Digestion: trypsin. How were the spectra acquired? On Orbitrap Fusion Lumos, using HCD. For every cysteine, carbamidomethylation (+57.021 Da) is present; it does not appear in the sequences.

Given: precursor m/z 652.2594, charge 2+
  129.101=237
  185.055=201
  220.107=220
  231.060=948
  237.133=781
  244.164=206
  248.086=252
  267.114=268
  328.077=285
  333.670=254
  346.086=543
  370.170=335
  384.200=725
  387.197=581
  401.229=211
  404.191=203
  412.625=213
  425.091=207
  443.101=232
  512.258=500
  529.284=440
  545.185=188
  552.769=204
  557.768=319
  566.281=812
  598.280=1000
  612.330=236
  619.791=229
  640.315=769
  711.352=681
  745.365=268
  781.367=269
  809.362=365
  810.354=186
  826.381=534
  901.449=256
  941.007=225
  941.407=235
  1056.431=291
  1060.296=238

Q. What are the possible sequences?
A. VHFQQADDDND
How sure: 0.99

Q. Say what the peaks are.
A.
m/z 248.09: y2
m/z 237.13: b2
m/z 384.20: b3
m/z 512.26: b4
m/z 640.32: b5
m/z 711.35: b6
m/z 826.38: b7
m/z 941.41: b8
m/z 1056.43: b9
m/z 231.06: y2-NH3
m/z 346.09: y3-NH3
m/z 404.19: int(FQQ)